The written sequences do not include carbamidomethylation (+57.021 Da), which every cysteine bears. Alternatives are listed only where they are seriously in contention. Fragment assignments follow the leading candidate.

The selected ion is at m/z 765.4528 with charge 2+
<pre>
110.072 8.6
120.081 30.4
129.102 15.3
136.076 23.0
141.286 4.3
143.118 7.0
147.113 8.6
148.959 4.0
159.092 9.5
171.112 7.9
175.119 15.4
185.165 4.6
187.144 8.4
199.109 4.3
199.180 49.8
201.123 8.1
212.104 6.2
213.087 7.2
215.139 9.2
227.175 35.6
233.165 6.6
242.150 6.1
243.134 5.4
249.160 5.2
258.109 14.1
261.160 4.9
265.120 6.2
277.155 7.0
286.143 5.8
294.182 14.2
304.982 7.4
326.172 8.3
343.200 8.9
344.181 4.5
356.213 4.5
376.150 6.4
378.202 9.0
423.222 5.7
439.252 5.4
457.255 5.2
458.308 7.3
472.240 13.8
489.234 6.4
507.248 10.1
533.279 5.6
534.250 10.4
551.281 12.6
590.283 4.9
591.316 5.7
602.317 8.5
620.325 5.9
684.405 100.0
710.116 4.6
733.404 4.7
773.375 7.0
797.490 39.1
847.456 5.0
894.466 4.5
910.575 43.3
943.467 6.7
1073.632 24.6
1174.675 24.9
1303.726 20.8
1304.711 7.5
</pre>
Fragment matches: y6 684.405, a2 199.180, y8 910.575, y7 797.490, b2 227.175, y10 1174.675, y9 1073.632, immonium Y 136.076, y11 1303.726, y1 175.119, internal LETY 507.248, internal LE-28 215.139, internal TYL 378.202, b5-18 602.317, internal PEV 326.172, internal VA 171.112, y4 458.308, internal VA-28 143.118, internal YL 277.155, internal TY 265.120, b5 620.325, b4-18 439.252, internal LE 243.134, internal YL-28 249.160, b6 733.404, b3 356.213, internal LET 344.181
Interpretation: LLETYLIPEVAIR [0.99]
Modifications: none | Theoretical neutral mass: 1528.8865 Da | Precursor error: +3.0 ppm | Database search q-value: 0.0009 | Neutral mass: 1528.891 Da | Stretches of unproven order: P8-E9, V10-I12

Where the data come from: Proteolysis was carried out with trypsin. The measurements used Q Exactive HF-X as the mass spectrometer and HCD for fragmentation.